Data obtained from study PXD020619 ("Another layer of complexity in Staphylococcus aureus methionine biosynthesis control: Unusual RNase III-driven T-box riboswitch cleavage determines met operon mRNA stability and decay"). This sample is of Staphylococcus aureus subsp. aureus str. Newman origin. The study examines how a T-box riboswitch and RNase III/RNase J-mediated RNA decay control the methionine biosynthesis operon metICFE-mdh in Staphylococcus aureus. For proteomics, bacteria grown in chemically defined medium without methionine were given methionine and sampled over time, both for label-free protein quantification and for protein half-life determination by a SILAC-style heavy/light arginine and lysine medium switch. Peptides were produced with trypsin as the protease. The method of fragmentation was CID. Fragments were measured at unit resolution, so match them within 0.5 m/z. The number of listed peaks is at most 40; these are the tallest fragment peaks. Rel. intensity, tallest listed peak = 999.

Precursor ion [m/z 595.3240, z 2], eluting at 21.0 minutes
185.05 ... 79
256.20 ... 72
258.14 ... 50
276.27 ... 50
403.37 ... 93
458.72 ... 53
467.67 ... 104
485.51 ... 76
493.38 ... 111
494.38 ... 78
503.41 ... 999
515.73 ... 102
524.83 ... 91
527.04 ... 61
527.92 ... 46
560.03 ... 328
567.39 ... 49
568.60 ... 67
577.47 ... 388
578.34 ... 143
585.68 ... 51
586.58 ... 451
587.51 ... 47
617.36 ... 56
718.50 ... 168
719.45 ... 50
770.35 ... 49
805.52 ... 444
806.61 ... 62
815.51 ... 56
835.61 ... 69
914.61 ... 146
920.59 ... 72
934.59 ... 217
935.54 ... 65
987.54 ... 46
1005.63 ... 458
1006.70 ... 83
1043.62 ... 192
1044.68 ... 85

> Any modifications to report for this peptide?
No, none.

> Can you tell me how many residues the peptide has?
The peptide has 11 residues.

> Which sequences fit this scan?
* ALAESTNKVEK, probability 99%

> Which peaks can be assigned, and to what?
| m/z | ion |
|---|---|
| 256.20 | b3 |
| 258.14 | y2-H2O |
| 276.27 | y2 |
| 403.37 | y7^2+ |
| 467.67 | y8^2+ |
| 485.51 | y4-H2O |
| 503.41 | y4 |
| 560.03 | y10^2+ |
| 586.58 | prec-H2O^2+ |
| 617.36 | y5 |
| 718.50 | y6 |
| 719.45 | y6 isotope |
| 805.52 | y7 |
| 806.61 | y7 isotope |
| 815.51 | b8 |
| 914.61 | b9 |
| 934.59 | y8 |
| 935.54 | y8 isotope |
| 987.54 | y9-H2O |
| 1005.63 | y9 |
| 1006.70 | y9 isotope |
| 1043.62 | b10 |
| 1044.68 | b10 isotope |

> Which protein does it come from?
Uncharacterized protein (NWMN_0375, A0A0H3K6Y4), residues 169 to 179.

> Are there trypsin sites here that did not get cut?
1 missed, following K8.